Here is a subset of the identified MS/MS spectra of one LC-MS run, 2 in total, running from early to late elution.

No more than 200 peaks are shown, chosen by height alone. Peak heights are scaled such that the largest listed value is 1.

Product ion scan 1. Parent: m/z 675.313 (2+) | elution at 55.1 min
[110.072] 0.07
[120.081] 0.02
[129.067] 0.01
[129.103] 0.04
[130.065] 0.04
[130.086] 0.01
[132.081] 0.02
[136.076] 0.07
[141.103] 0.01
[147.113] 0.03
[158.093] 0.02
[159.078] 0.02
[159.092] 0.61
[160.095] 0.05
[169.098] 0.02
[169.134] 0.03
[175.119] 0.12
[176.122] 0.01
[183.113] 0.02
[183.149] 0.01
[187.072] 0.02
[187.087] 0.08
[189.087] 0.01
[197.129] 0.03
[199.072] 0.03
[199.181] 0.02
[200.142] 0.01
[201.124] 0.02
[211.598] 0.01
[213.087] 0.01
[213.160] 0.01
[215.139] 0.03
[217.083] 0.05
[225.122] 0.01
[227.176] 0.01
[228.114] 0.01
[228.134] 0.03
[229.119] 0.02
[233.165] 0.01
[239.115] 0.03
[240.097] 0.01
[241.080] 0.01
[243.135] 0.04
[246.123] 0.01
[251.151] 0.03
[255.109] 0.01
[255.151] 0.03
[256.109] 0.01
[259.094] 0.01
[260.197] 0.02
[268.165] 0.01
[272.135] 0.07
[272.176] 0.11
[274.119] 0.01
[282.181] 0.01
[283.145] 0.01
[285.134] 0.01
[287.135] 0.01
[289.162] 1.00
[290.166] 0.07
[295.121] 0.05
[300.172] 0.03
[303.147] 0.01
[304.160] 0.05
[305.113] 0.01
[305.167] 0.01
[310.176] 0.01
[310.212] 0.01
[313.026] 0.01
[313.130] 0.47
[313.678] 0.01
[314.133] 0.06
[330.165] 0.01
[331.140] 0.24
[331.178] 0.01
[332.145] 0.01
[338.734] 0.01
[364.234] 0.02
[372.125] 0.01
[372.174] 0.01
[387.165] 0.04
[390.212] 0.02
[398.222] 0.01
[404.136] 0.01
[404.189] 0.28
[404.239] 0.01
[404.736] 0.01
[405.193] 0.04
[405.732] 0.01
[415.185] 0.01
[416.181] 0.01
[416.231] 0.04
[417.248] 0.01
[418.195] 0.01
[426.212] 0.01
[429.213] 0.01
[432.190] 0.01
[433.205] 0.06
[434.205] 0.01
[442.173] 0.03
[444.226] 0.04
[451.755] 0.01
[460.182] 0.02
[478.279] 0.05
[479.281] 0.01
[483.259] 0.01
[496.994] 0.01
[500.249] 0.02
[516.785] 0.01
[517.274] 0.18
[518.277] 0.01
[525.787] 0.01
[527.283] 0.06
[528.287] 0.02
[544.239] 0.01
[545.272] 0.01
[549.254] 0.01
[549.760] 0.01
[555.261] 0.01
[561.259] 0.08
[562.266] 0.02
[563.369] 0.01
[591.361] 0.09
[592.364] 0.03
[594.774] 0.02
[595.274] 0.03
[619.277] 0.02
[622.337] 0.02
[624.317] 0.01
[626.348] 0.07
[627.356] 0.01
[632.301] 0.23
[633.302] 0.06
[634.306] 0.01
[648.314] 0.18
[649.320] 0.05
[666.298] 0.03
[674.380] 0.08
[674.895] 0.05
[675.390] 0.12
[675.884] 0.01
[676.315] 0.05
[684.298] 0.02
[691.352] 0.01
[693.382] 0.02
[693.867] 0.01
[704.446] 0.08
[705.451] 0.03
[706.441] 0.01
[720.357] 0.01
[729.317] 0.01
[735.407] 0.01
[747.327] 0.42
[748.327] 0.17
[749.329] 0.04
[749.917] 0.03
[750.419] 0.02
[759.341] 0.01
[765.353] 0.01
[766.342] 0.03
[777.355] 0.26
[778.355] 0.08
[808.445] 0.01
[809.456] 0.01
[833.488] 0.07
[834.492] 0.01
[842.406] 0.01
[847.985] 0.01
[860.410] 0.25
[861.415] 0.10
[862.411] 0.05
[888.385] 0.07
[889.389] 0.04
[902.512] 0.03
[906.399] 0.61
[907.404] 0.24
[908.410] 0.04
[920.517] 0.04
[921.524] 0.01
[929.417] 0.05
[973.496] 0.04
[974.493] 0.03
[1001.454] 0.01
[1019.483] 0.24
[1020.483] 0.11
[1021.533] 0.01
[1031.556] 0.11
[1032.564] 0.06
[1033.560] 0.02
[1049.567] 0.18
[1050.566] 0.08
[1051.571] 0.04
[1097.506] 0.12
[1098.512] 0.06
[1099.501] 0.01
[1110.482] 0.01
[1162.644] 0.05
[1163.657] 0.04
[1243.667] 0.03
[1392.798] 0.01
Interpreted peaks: y1 +R = 175.12; y2 +N = 289.16; y3 +N[Deamidated] = 404.19; y4 +I = 517.27; y5 +M = 648.31; y6 +E = 777.36; y7 +E = 906.40; y8 +I = 1019.48; b3 +GSW = 331.14; b4 +I = 444.23; y1-17 = 158.09; y2-17 = 272.14; y3-17 = 387.17; y4-17 = 500.25; y6-18 = 759.34; y7-18 = 888.39; y9-17^2 = 594.77; b3-18 = 313.13; b4-18 = 426.21; b5-18 = 555.26; b6-18 = 684.30; a3 = 303.15; a4 = 416.23; int. IN[Deamidated]-28 = 201.12; int. IE-28 = 215.14; int. IE-18 = 225.12; int. IN[Deamidated] = 229.12; int. EE-18 = 241.08; int. IE = 243.14; int. SW-28 = 246.12; int. SW-18 = 256.11; int. EE = 259.09; int. WI-28 = 272.18; int. SW = 274.12; int. WI = 300.17; int. IEE = 372.17; int. WIE = 429.21; imm W = 159.09; imm W+i = 160.10; y1+i = 176.12; y2+i = 290.17; b3-18+i = 314.13; b3+i = 332.15; y3+i = 405.19; y4+i = 518.28; y5+i = 649.32; y6+i = 778.36; y7-18+i = 889.39; y7+i = 907.40; y7+2i = 908.41; y8+i = 1020.48
Peptide: GSWIEEMIN[Deamidated]NR
Reliability: 0.99
Mods: deamidation on N9 | Explained intensity: 53% | Protein match: WD repeat-containing protein 35 (WDR35, Q9P2L0) | Location: 103-113 | Neutral mass: 1348.611 Da | Stretches of unproven order: G1-W3
Probable second peptide in the scan: VQLHLIESEILDAQEER (3+, m/z 674.69): b2 = 228.13; y2 = 304.16; y3 = 433.21; b4 = 478.28; y4 = 561.26; b5 = 591.36; y5 = 632.30; b6 = 704.45; y6 = 747.33; b7 = 833.49; y7 = 860.41; b8 = 920.52; y8 = 973.50; b9 = 1049.57; b10 = 1162.64

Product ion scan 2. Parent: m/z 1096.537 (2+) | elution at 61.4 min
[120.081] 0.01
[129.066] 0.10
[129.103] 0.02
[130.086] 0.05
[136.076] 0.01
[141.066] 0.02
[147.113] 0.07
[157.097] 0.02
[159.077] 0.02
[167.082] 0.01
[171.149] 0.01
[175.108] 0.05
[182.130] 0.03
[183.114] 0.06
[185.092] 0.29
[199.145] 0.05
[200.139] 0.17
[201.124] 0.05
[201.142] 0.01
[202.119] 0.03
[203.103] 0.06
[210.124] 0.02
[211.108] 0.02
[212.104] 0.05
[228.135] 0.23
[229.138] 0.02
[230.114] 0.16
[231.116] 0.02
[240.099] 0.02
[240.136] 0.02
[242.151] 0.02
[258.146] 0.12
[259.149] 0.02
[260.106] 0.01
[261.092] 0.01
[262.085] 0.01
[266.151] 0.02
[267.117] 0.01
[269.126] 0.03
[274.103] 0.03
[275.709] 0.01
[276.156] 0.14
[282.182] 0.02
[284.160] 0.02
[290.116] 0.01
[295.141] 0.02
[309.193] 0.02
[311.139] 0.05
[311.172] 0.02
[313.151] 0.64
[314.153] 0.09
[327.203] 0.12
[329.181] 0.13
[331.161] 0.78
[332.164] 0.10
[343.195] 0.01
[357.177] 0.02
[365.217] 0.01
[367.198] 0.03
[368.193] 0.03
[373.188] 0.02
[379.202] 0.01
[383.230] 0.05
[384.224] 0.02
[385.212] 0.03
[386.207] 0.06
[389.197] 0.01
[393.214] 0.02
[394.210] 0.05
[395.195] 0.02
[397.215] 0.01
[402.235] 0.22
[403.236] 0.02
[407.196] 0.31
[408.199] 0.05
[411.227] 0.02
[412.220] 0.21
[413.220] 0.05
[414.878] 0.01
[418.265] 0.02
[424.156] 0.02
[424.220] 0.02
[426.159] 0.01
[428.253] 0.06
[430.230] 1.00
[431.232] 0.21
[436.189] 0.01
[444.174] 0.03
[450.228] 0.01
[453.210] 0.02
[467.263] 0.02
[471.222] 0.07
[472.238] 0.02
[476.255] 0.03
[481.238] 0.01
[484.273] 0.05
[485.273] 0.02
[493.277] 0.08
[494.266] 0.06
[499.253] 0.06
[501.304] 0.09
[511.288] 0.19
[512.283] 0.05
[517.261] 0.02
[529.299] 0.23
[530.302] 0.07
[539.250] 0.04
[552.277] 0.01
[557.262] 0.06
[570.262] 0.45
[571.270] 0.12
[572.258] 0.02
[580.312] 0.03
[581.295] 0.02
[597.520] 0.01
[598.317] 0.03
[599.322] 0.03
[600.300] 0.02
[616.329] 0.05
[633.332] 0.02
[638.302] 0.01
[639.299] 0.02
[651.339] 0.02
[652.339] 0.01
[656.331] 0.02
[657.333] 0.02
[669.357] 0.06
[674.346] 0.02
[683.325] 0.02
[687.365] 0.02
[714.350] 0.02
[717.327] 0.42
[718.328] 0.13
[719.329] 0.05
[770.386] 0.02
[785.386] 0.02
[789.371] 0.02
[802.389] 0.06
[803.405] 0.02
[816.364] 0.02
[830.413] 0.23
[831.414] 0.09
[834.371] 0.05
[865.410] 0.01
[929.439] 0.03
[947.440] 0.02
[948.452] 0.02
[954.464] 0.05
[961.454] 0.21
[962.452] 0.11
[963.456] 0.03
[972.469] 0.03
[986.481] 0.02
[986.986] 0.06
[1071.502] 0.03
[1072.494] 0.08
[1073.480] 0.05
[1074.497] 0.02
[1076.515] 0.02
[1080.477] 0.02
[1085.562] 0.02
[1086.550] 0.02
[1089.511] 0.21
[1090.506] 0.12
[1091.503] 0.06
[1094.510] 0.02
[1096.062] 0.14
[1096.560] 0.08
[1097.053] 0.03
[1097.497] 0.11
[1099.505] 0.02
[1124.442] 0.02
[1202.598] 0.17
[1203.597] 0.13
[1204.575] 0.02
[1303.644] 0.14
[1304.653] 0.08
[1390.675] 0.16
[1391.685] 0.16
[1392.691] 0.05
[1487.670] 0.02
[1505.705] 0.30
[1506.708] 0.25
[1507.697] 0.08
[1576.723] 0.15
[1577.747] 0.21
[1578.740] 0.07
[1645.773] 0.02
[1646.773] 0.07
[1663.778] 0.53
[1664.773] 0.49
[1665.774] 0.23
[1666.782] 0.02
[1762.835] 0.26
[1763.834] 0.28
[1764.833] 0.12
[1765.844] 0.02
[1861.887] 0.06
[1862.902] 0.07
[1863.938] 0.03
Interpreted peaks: y1 +K = 147.11; y2 +E = 276.16; y3 +M = 407.20; y4 +Y = 570.26; y5 +F = 717.33; y6 +L = 830.41; y7 +M = 961.45; y8 +Q = 1089.51; y9 +I = 1202.60; y10 +T = 1303.64; y11 +S = 1390.68; y12 +D = 1505.71; y13 +A = 1576.72; y14 +S = 1663.78; y15 +V = 1762.84; b2 +TT = 203.10; b3 +Q = 331.16; b4 +V = 430.23; b5 +V = 529.30; b6 +S = 616.33; b7 +A = 687.37; b8 +D = 802.39; y1-18 = 129.10; y1-17 = 130.09; y2-18 = 258.15; y8-18 = 1071.50; y8-17 = 1072.49; y14-18 = 1645.77; y17-18^2 = 986.48; b2-18 = 185.09; b3-18 = 313.15; b4-18 = 412.22; b5-18 = 511.29; b6-18 = 598.32; b7-18 = 669.36; b10-18 = 972.47; a2 = 175.11; a4 = 402.24; a5 = 501.30; int. SA-18 = 141.07; int. SA = 159.08; int. VV-28 = 171.15; int. VV = 199.15; int. QV-28 = 200.14; int. TQ-28 = 202.12; int. TQ-18 = 212.10; int. QV = 228.14; int. TQ = 230.11; int. IQ = 242.15; int. QM = 260.11; int. ME = 261.09; int. SAD = 274.10; int. FY = 311.14; int. TQV-18 = 311.17; int. QVV = 327.20; int. TQV = 329.18; int. TIQ = 343.20; int. IQM = 373.19; int. YME = 424.16; int. LFY = 424.22; int. TQVV = 428.25; imm F = 120.08; imm Y = 136.08; int. QV-28+i = 201.14; int. QV+i = 229.14; int. TQ+i = 231.12; y2-18+i = 259.15; b3-18+i = 314.15; b3+i = 332.16; a4+i = 403.24; y3+i = 408.20; b4-18+i = 413.22; b4+i = 431.23; b5+i = 530.30; y4+i = 571.27; y5+i = 718.33; y5+2i = 719.33; y6+i = 831.41; y7+i = 962.45; y7+2i = 963.46; y8+i = 1090.51; y8+2i = 1091.50; y9+i = 1203.60; y10+i = 1304.65; y11+i = 1391.69; y11+2i = 1392.69; y12+i = 1506.71; y14+i = 1664.77; y14+2i = 1665.77; y14+3i = 1666.78; y15+i = 1763.83; y15+2i = 1764.83; y15+3i = 1765.84
Peptide: TTQVVSADSTIQMLFYMEK
Reliability: 0.99
Mods: none | Explained intensity: 79% | Protein match: Intraflagellar transport protein 140 homolog (IFT140, Q96RY7) | Location: 223-241 | Neutral mass: 2191.059 Da | Stretches of unproven order: none

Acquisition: The sample was sourced from Homo sapiens. Proteins were proteolysed with trypsin. Precursors were fragmented using HCD.